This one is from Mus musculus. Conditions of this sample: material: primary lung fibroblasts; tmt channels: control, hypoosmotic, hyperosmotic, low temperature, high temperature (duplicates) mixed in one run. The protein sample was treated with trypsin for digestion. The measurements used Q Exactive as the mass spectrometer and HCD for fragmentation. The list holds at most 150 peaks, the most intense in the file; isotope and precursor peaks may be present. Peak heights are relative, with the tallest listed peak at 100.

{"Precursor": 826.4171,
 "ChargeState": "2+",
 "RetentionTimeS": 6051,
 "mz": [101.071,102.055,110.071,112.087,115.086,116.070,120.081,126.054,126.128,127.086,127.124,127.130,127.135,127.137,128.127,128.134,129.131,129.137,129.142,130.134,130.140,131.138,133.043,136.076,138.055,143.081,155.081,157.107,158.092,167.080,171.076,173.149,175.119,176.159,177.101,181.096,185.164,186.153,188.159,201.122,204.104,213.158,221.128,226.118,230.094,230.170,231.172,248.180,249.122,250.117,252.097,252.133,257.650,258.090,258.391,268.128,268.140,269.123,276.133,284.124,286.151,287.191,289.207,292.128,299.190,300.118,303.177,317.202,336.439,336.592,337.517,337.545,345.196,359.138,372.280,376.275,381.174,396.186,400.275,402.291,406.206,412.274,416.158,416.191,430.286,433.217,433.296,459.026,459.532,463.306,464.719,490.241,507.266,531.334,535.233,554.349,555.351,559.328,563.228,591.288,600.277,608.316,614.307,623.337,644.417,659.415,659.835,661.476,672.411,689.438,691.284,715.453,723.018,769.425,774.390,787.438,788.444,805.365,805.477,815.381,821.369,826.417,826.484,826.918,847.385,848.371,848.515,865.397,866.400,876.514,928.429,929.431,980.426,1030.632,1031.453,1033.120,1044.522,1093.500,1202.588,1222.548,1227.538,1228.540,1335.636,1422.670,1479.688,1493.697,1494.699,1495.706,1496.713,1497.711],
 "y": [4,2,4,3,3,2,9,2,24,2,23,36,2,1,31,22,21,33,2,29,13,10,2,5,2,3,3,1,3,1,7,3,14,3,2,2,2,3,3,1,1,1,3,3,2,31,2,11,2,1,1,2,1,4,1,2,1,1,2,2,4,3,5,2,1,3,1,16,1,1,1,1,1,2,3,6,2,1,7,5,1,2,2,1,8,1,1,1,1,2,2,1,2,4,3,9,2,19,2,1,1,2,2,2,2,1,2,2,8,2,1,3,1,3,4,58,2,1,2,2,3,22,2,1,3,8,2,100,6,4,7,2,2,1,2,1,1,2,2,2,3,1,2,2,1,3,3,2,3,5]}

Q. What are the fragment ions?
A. 101.07 imm. Q | 102.06 imm. E | 112.09 imm. R-NH3 | 120.08 imm. F | 126.13 reporter | 127.12 reporter | 127.13 reporter | 127.14 reporter | 127.14 reporter | 128.13 reporter | 128.13 reporter | 129.13 reporter | 129.14 reporter | 129.14 reporter | 130.13 reporter | 130.14 reporter | 131.14 reporter | 133.04 imm. C(cam) | 157.11 y1-H2O | 158.09 y1-NH3 | 175.12 y1 | 230.09 int(PC[Carbamidomethyl]-CO) | 230.17 whole tag | 231.17 whole tag 13C | 258.09 int(PC[Carbamidomethyl]) | 276.13 int(FQ) | 286.15 y2-NH3 | 289.21 a1 | 303.18 y2 | 317.20 b1 | 359.14 int(PC[Carbamidomethyl]T) | 402.29 a2 | 412.27 b2-H2O | 416.16 int(PC[Carbamidomethyl]TG) | 430.29 b2 | 433.22 y3-NH3 | 490.24 y4-NH3 | 507.27 y4 | 531.33 a3 | 559.33 b3 | 563.23 int(PC[Carbamidomethyl]TGF) | 591.29 y5-NH3 | 608.32 y5 | 644.42 a4 | 672.41 b4 | 691.28 int(PC[Carbamidomethyl]TGFQ) | 769.43 b5-H2O | 787.44 b5 | 788.44 b5 13C | 826.42 precursor++ | 826.92 precursor++ 13C | 847.39 y7-H2O | 848.37 y7-NH3 | 865.40 y7 | 866.40 y7 13C | 980.43 y8 | 1044.52 b7 | 1093.50 y9 | 1202.59 b9 | 1222.55 y10 | 1335.64 y11

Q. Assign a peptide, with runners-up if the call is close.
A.
* [TMT6plex]-SLELDPC[Carbamidomethyl]TGFQR - 99%

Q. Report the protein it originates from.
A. Poly(A)-specific ribonuclease PARN (Parn, Q8VDG3), residues 192 to 203.